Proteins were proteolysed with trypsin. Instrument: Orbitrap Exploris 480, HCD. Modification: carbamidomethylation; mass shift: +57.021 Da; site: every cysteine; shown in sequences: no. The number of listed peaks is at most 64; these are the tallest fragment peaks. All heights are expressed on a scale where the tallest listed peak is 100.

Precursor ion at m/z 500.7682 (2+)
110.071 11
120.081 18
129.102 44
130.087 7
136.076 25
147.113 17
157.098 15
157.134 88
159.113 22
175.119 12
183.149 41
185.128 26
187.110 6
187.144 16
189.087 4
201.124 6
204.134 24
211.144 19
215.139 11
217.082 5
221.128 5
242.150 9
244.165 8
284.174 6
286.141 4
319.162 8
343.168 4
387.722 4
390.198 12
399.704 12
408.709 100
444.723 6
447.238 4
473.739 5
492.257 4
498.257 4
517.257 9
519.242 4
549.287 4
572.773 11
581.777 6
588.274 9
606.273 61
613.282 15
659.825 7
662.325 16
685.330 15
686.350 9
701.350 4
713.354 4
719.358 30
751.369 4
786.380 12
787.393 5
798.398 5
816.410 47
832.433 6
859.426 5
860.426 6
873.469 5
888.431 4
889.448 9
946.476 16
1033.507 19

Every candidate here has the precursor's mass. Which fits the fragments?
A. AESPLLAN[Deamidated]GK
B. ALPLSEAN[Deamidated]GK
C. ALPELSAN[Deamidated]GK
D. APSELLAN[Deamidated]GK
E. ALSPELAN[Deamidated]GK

Pick B, ALPLSEAN[Deamidated]GK. Number of matched b and y ions: 5 for A, 10 for B, 8 for C, 6 for D and 8 for E.

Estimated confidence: 0.99
Peak identities: 408.709 [y_8++], 157.134 [a_2+], 606.273 [y_6+], 816.410 [y_8+], 129.102 [y_1-H2O+], 183.149 [int. LP-CO], 719.358 [y_7+], 185.128 [b_2+], 204.134 [y_2+], 211.144 [int. LP], 147.113 [y_1+], 613.282 [int. PLSEAN[Deamidated]], 390.198 [y_4+], 399.704 [y_8-H2O++], 319.162 [y_3+], 130.087 [y_1-NH3+], 187.110 [y_2-NH3+], 201.124 [int. LS], 217.082 [int. SE], 798.398 [y_8-H2O+], 492.257 [prec-NH3++], 189.087 [int. SE-CO], 498.257 [int. PLSEA], 701.350 [y_7-H2O+], 519.242 [y_5+]